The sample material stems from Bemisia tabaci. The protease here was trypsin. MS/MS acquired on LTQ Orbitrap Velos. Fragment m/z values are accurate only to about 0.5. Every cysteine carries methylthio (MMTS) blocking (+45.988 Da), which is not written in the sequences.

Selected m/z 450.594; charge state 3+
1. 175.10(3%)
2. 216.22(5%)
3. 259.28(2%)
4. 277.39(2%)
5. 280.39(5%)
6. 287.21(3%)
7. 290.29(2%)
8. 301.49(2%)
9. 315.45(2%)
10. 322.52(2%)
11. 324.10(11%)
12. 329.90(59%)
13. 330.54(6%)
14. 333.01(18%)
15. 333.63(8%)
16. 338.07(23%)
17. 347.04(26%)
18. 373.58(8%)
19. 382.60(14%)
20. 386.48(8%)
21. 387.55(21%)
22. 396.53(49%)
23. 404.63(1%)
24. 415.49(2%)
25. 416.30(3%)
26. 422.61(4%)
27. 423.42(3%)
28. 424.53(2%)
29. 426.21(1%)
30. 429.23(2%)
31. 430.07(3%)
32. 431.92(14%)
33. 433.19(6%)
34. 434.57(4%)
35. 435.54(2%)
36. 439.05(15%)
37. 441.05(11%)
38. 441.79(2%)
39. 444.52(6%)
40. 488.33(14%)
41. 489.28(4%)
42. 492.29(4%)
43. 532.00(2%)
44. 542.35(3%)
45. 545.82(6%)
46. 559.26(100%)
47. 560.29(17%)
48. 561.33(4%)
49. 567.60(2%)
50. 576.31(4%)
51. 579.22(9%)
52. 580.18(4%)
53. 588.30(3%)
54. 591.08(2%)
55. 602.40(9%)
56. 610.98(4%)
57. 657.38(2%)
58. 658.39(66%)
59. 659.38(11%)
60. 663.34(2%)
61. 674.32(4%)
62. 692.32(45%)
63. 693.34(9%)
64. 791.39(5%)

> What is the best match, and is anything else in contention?
SKFESLVADLIK 99%

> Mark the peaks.
559.26: y5
658.39: y6
329.90: y6^2
396.53: b7^2
692.32: b6
347.04: b6^2
560.29: y5 iso1
431.92: b8^2
488.33: y4
659.38: y6 iso1
602.40: b11^2
579.22: b5
693.34: b6 iso1
545.82: b10^2
791.39: b7
216.22: b2
580.18: b5 iso1
674.32: b6-H2O
492.29: b4

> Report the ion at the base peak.
m/z 559.26 is due to y5, that is, the last 5 residues (ADLIK), charge 1+.

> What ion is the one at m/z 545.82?
What appears at m/z 545.82 is b10^2, namely the first 10 residues (SKFESLVADL), charge 2+.